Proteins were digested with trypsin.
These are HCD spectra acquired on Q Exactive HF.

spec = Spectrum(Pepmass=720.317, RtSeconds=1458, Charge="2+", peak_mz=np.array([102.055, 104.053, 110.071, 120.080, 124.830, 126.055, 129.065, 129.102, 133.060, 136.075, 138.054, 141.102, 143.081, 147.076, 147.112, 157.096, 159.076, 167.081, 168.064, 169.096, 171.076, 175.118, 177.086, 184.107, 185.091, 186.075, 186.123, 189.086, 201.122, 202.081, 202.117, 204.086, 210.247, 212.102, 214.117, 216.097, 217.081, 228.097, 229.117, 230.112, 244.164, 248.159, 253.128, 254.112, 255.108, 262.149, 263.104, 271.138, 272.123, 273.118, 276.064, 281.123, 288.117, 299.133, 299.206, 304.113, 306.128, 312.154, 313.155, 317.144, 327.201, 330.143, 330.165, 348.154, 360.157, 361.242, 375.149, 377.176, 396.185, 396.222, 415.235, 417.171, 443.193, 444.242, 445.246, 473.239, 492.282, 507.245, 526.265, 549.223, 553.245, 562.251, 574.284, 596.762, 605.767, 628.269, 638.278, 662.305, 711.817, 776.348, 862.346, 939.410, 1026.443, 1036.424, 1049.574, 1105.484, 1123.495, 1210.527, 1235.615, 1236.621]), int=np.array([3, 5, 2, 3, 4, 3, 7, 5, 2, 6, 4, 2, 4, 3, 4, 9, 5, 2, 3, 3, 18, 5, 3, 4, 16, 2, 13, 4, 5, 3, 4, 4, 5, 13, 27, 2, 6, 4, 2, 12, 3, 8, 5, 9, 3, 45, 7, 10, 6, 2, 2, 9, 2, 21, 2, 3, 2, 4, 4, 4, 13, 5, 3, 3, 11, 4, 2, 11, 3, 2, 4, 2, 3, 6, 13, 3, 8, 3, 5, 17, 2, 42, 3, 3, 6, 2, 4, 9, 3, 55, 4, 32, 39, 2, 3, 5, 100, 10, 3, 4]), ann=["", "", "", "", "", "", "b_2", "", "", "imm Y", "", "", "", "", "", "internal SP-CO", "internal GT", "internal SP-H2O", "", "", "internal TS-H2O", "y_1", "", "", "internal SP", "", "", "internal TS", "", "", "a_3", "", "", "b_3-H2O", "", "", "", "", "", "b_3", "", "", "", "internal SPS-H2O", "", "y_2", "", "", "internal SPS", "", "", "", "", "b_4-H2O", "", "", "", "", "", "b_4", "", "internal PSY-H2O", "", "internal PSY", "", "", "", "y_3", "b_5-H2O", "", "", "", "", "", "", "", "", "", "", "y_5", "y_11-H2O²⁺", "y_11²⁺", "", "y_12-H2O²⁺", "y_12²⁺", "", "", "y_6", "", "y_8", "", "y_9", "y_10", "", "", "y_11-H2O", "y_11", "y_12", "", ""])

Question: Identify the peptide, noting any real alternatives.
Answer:
1. AGTSPSYGGLGDDSR, 0.99

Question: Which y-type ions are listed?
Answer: y1, y2, y3, y5, y6, y8, y9, y10, y11 and y12.

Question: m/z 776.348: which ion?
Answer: The peak at m/z 776.348 comes from y_8, that is, the last 8 residues (GGLGDDSR), charge 1+.